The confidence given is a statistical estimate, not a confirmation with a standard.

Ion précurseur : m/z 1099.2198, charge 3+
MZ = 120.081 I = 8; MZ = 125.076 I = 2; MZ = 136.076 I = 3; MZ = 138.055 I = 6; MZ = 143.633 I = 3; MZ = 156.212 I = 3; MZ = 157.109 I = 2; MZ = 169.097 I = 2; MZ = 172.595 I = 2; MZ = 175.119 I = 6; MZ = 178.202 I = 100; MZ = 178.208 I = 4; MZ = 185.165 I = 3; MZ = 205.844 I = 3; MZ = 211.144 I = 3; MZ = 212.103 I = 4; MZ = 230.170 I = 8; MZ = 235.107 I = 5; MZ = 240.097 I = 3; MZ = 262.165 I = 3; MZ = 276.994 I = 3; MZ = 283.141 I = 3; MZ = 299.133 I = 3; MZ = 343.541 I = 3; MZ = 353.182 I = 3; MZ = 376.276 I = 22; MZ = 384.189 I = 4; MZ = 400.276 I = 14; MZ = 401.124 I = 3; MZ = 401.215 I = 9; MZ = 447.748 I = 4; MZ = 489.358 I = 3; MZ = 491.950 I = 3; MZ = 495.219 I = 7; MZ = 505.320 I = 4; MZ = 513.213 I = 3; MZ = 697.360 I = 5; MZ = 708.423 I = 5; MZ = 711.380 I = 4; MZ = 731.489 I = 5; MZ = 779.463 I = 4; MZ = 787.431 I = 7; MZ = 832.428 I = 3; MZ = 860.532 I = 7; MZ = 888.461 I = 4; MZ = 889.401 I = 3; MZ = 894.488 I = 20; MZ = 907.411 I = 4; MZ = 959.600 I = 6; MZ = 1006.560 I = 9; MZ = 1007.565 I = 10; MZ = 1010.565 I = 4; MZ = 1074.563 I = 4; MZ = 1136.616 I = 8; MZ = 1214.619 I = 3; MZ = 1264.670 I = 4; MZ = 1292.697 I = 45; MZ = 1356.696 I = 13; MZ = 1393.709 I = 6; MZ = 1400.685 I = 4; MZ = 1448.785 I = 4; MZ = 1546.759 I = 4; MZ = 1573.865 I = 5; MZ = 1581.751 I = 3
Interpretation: (tmt)-VAPPNADLEQEFQDGVPNASVIM(ox)QVPER [fairly high, 90%]
Modifications: a TMT 6/10/11-plex tag on the N-terminus and oxidation on M23
Elemental formula: C140[13C]4H228N37[15N]O48S
Calculated mass: 3294.6393 Da
Mass error: -0.5 ppm
Matched intensity: 42%
Cleavages seen: 13 of 27
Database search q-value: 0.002
From protein: Mitochondrial fission factor (Mff, Q6PCP5)
Assignments: 1292.70 y12-CH4SO | 894.49 b7 | 400.28 b2 | 1356.70 y12 | 1007.57 b8 | 401.22 y3 | 1136.62 b9 | 230.17 intact tag | 120.08 imm(F) | 495.22 int PPNAD | 175.12 y1 | 1393.71 b11 | 708.42 b5 | 1448.79 y14-CH4SO | 711.38 y6-CH4SO | 1264.67 b10 | 1010.57 y9-CH4SO | 779.46 b6 | 384.19 y3-NH3 | 1074.56 y9 | 888.46 y7 | 283.14 int PNA | 157.11 y1-H2O

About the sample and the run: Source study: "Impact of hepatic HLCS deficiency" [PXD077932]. The sample was taken from Mus musculus. The sample: run type: fraction series; material: liver; genotype: Hlcs floxed; time: 24 h fasted; tmt mix: eGFP-injected control and iCre-injected Hlcs liver knockout; fraction: 19. The peptides come from proteins digested with trypsin. Recorded with HCD fragmentation (instrument: Orbitrap Fusion Lumos).